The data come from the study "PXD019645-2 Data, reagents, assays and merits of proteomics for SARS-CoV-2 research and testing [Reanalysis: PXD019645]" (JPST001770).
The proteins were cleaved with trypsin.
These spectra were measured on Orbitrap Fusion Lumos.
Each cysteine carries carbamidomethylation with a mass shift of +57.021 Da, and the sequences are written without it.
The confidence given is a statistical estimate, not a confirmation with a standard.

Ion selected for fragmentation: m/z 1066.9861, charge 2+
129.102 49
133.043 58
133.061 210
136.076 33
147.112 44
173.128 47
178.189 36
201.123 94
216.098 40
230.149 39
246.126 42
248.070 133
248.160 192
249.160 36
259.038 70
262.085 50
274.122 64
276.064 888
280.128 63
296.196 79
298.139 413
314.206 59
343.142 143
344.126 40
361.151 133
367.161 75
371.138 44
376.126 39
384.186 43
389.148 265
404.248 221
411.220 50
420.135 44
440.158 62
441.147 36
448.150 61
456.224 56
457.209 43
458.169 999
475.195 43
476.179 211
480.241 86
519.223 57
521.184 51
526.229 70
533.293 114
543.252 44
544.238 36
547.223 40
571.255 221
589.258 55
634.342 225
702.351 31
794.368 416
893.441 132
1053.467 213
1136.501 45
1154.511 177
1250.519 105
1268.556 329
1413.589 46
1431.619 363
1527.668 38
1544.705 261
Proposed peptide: DCLSILYNTCVCTEGVTK [near certain, 99%]
Mods: only the fixed ones
Elemental formula: C88H145N23O32S3
Monoisotopic mass: 2131.9588 Da
Precursor error: -0.5 ppm
Explained intensity: 78%
Backbone bonds with an ion: 15 of 17
Observed mass: 2131.958 Da
Order taken from the database: D1-C2, G15-V16
Interpreted peaks:
129.102 49 y1-18
133.043 58 imm. C(cam)
133.061 210 n/a
136.076 33 imm. Y
147.112 44 y1
173.128 47 internal LS-28
178.189 36 n/a
201.123 94 internal LS
216.098 40 internal NT
230.149 39 y2-18
246.126 42 internal CL-28
248.070 133 a2
248.160 192 y2
249.160 36 n/a
259.038 70 n/a
262.085 50 internal TC
274.122 64 internal CL
276.064 888 b2
280.128 63 n/a
296.196 79 internal LSI-18
298.139 413 n/a
314.206 59 internal LSI
343.142 143 n/a
344.126 40 n/a
361.151 133 a3
367.161 75 n/a
371.138 44 b3-18
376.126 39 internal NTC
384.186 43 n/a
389.148 265 b3
404.248 221 y4
411.220 50 n/a
420.135 44 internal CVC
440.158 62 n/a
441.147 36 n/a
448.150 61 internal CTEG
456.224 56 n/a
457.209 43 n/a
458.169 999 b4-18
475.195 43 internal NTCV
476.179 211 b4
480.241 86 n/a
519.223 57 n/a
521.184 51 internal TCVC
526.229 70 n/a
533.293 114 y5
543.252 44 n/a
544.238 36 n/a
547.223 40 n/a
571.255 221 b5-18
589.258 55 b5
634.342 225 y6
702.351 31 b6
794.368 416 y7
893.441 132 y8
1053.467 213 y9
1136.501 45 y10-18
1154.511 177 y10
1250.519 105 n/a
1268.556 329 y11
1413.589 46 n/a
1431.619 363 y12
1527.668 38 y13-17
1544.705 261 y13